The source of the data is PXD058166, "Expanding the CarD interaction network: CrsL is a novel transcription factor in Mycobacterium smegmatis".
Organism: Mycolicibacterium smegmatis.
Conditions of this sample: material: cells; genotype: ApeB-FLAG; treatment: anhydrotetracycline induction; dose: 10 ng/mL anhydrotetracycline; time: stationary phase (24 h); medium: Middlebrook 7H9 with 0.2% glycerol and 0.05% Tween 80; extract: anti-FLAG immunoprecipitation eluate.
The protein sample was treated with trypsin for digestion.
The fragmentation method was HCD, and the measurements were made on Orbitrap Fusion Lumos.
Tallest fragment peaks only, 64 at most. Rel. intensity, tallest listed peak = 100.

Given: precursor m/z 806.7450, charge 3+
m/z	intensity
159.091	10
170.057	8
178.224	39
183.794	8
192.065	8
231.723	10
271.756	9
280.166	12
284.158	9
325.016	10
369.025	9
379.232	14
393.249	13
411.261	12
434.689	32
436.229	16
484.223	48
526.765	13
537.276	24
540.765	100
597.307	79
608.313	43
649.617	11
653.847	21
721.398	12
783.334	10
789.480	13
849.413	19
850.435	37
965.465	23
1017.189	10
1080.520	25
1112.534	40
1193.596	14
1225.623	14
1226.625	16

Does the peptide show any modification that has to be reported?
Yes. The peptide carries the following: carbamidomethylation on C3.

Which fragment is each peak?
434.689  b7 2+
436.229  y4
484.223  b8 2+
537.276  y5
540.765  b9 2+
597.307  b10 2+
608.313  y6
653.847  b11 2+
721.398  y7
849.413  b14 2+
850.435  y8
965.465  y9
1080.520  b9
1112.534  y10
1193.596  b10
1225.623  y11
1226.625  y11 iso1

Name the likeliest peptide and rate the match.
AIC(cam)DRHDVLLIFDEIATGFGR
Certainty: 99%

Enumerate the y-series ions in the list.
y4, y5, y6, y7, y8, y9, y10 and y11.

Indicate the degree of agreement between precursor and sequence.
The calculated m/z is 806.7460, so the error is -1.2 ppm.